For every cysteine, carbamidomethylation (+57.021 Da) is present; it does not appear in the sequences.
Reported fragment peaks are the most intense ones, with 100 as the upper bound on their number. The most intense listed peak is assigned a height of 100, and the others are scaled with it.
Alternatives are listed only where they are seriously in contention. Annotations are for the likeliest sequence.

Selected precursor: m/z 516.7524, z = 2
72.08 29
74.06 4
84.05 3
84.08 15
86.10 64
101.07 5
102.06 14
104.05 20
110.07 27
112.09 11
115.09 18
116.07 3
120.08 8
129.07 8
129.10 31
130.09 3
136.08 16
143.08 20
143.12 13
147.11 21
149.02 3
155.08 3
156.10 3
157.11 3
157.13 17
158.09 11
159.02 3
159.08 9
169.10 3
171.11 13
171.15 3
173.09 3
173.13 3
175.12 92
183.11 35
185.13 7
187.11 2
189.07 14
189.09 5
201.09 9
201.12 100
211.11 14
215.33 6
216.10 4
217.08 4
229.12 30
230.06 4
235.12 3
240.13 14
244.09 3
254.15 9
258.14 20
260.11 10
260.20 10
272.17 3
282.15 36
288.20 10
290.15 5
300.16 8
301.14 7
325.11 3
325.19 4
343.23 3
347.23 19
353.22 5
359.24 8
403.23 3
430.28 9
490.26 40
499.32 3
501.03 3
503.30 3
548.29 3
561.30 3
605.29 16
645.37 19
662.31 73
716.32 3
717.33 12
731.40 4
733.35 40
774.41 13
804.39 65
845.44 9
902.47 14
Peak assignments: 175.12 -> y1 +R, 290.15 -> y2 +D, 403.23 -> y3 +L, 490.26 -> y4 +S, 605.29 -> y5 +D, 662.31 -> y6 +G, 733.35 -> y7 +A, 804.39 -> y8 +A, 229.12 -> b2 +EV, 300.16 -> b3 +A, 157.11 -> y1-H2O, 158.09 -> y1-NH3, 716.32 -> y7-NH3, 211.11 -> b2-H2O, 282.15 -> b3-H2O, 102.06 -> a1, 201.12 -> a2, 101.07 -> int AG-CO, 115.09 -> int AA-CO, 129.07 -> int AG, 143.08 -> int AA, 143.12 -> int VA-CO, 171.11 -> int VA, 244.09 -> int AGD, 72.08 -> imm. V, 84.05 -> imm. E-H2O, 86.10 -> imm. L/I, 112.09 -> imm. R-NH3
Candidate: EVAAGDSLDR (very strong)
Formula: C41H69N13O18 | Mass error: +1.8 ppm | Cleavages seen: 8 of 9 | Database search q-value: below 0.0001 | From protein: Penicillin-binding transpeptidase (Partial match) (FRAAL1281, Q0RR79) | Position in protein: 399-408 | Species: Frankia alni | Measured neutral mass: 1031.490 Da | Order not shown by the fragments: E1-V2

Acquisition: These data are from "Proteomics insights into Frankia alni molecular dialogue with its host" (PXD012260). The sample under study is from Frankia alni ACN14a. Sample conditions: strain: ACN14a. Digested with trypsin. Measurements were performed with Q Exactive as the instrument.